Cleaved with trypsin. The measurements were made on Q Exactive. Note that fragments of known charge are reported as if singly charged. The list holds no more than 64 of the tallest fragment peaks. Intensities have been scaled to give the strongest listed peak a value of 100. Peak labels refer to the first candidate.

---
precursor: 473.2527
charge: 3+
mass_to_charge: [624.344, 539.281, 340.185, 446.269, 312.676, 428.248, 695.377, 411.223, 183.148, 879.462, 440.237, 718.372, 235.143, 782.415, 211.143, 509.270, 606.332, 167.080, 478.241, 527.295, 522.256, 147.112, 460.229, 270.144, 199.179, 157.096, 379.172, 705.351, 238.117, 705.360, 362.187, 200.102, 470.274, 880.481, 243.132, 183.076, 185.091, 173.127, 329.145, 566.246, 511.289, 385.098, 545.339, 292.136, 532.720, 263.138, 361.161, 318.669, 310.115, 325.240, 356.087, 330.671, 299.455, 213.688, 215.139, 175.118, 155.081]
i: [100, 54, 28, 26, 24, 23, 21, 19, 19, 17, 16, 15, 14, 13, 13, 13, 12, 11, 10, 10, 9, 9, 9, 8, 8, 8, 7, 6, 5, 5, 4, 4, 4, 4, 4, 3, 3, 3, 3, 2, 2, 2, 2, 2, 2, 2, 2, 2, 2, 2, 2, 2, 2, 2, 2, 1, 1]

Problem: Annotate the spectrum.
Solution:
y1 +K	147.112
y4 +HSV	470.274
y5 +G	527.295
y6 +P	624.344
y6++	312.676
y7 +A	695.377
y8 +S	782.415
y9 +P	879.462
y9++	440.237
b2 +PL	211.143
b3 +E	340.185
b4 +A	411.223
b5 +Q	539.281
y6-H2O	606.332
b5-NH3	522.256
b7-H2O	705.360
a2	183.148
a5	511.289
internal PG	155.081
internal PS-CO	157.096
internal PS-H2O	167.080
internal PS	185.091
internal AQ	200.102
internal LE-CO	215.139
internal LE	243.132
internal EAQ	329.145
internal PGHS	379.172
internal PGHSV	478.241

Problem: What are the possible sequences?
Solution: PLEAQPSAPGHSVK
Est. probability: 0.99
Other candidates: none close

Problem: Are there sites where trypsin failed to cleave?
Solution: Missed sites: 0.

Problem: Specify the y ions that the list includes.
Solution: y1, y4, y5, y6, y7, y8 and y9.

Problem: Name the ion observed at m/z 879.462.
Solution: m/z 879.462 is y9: the last 9 residues (PSAPGHSVK), charge 1+.

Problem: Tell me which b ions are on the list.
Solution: b2, b3, b4 and b5.